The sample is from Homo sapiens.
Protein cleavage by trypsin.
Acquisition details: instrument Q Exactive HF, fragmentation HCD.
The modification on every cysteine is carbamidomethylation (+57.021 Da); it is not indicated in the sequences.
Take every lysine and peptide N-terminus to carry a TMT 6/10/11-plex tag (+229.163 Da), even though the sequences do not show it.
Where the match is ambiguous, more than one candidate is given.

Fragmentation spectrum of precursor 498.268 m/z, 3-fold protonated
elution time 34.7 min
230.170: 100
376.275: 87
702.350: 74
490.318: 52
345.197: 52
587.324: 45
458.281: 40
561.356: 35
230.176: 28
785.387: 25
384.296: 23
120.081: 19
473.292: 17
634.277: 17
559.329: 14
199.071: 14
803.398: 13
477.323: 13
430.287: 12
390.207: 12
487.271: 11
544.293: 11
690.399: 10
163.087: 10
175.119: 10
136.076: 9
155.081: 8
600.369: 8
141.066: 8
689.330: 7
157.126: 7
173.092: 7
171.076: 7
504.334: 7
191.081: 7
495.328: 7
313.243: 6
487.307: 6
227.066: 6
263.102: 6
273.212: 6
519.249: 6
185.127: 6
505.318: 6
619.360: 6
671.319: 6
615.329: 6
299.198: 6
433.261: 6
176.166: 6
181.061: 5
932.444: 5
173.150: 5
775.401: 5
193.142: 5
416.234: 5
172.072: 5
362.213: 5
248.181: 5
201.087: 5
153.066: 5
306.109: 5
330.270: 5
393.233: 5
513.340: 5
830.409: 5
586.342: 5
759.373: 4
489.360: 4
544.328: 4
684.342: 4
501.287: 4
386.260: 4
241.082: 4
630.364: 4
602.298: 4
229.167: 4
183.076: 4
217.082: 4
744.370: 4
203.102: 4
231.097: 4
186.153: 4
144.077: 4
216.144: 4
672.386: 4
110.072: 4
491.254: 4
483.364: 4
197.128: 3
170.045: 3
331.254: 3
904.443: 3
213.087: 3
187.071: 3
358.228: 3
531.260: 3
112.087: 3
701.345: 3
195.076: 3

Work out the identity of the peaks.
{"376.275": "y1", "490.318": "y2", "561.356": "y3", "690.399": "y4", "345.197": "b1", "458.281": "b2", "587.324": "b3", "702.350": "b4", "803.398": "b5", "932.444": "b6", "473.292": "y2-NH3", "544.328": "y3-NH3", "672.386": "y4-H2O", "684.342": "b4-H2O", "785.387": "b5-H2O", "430.287": "a2", "559.329": "a3", "775.401": "a5", "904.443": "a6", "173.092": "int(EA-CO)", "183.076": "int(EA-H2O)", "199.071": "int(DT-H2O)", "201.087": "int(EA)", "203.102": "int(TE-CO)", "213.087": "int(TE-H2O)", "217.082": "int(DT)", "231.097": "int(TE)", "230.170": "cleaved tag"}

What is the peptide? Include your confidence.
1. DLEDTEANK | 0.99

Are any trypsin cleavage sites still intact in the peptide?
Zero.

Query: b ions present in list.
b1, b2, b3, b4, b5 and b6.

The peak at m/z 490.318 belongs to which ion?
That peak, m/z 490.318, is y2: the last 2 residues (NK), charge 1+.